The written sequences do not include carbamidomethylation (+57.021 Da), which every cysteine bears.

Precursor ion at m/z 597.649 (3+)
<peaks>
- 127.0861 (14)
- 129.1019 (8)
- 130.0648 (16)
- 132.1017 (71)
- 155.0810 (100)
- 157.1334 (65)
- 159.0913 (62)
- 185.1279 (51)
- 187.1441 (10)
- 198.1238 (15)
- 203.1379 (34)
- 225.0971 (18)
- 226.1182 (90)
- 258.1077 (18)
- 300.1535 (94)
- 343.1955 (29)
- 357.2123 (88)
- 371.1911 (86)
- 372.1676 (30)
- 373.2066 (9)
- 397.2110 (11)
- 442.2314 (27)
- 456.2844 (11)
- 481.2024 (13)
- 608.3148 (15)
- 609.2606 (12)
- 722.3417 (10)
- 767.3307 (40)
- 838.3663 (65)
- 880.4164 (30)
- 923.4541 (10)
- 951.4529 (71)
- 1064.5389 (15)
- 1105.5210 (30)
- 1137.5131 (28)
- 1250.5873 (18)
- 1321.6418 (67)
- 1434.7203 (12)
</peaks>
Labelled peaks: 132.1017 is y1 +L; 203.1379 is y2 +A; 357.2123 is y4 +PG; 185.1279 is b2 +IA; 300.1535 is b3 +D; 371.1911 is b4 +A; 1321.6418 is b14; 1434.7203 is b15 +L; 157.1334 is a2; 343.1955 is a4; 127.0861 is internal PG-CO; 155.0810 is internal PG; 226.1182 is internal PGA; 258.1077 is internal ADA; 481.2024 is internal HLDD
Candidates:
1) IADALASAAGHLDDLPGAL (0.90)
Modified residues: none
Elemental formula: C78H127N21O27
Calculated mass: 1789.9210 Da
Cleavage: one end was not made by the enzyme

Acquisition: Protease: trypsin. Instrument for these spectra: Q Exactive Plus.